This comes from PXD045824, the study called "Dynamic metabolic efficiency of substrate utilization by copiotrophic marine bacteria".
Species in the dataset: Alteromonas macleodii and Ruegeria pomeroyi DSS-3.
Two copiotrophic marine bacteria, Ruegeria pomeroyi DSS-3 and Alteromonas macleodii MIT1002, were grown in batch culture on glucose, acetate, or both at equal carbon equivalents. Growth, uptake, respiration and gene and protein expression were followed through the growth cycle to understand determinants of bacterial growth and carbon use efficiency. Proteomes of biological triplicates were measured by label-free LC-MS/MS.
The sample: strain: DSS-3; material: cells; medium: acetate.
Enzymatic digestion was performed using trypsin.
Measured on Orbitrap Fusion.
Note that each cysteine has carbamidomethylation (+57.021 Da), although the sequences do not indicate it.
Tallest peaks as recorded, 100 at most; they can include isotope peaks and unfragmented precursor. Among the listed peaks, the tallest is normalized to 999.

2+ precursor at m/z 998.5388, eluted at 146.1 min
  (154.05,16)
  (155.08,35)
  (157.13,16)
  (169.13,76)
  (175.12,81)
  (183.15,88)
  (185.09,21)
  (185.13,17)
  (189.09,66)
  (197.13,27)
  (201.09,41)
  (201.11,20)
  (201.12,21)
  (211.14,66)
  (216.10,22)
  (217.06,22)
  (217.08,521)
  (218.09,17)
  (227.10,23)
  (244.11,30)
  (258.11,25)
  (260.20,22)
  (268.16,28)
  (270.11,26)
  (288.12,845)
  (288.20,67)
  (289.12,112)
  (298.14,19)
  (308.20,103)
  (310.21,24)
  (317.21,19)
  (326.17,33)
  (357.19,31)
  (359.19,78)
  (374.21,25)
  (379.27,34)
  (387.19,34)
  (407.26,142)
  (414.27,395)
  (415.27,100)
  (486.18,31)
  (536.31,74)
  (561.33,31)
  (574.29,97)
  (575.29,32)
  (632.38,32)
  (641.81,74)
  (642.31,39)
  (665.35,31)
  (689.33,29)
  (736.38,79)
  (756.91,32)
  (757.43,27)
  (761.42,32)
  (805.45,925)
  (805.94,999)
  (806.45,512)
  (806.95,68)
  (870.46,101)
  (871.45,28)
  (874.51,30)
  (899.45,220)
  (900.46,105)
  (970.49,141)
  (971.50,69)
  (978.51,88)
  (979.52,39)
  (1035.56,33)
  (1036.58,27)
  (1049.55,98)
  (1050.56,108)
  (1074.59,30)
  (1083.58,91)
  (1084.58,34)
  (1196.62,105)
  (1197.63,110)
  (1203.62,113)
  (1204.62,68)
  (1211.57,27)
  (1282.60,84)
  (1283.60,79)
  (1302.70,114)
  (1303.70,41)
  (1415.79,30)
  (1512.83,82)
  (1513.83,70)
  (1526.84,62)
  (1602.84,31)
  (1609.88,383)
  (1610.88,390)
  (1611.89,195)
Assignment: SEAVPPIVEEALEAFPGLK
ID confidence: 99%
Chemical formula: C92H146N20O29
Mass error: +3.3 ppm
Cleavages seen: 15 of 18
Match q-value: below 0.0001
Precursor neutral mass: 1995.063 Da
Fragment matches: 155.08 int. PG, 157.13 int. AL-CO, 169.13 int. VP-CO, 183.15 int. PI-CO, 185.13 int. AL, 189.09 a2, 197.13 int. VP, 201.09 int. EA, 211.14 int. PI, 217.08 b2, 218.09 b2+i, 260.20 y2, 268.16 int. AVP, 270.11 b3-H2O, 288.12 b3, 289.12 b3+i, 308.20 int. PPI, 310.21 int. PIV, 317.21 y3, 359.19 a4, 387.19 b4, 407.26 int. VPPI, 414.27 y4, 415.27 y4+i, 536.31 int. PPIVE, 561.33 y5, 632.38 y6, 665.35 int. PPIVEE, 756.91 y14^2, 761.42 y7, 805.45 y15^2, 805.94 y15^2+i, 806.45 y15^2+2i, 806.95 y15^2+3i, 874.51 y8, 1074.59 y10, 1203.62 y11, 1204.62 y11+i, 1302.70 y12, 1303.70 y12+i, 1415.79 y13, 1512.83 y14, 1513.83 y14+i, 1609.88 y15, 1610.88 y15+i, 1611.89 y15+2i
Probable second peptide in the scan: AGEQFEAHDLLALAEDSLLAPLDAEAQR/3 at m/z 998.49, with 175.12 y1, 258.11 b3, 374.21 y3, 574.29 y5, 899.45 y8, 970.49 y9, 1083.58 y10, 1211.57 b11, 1282.60 b12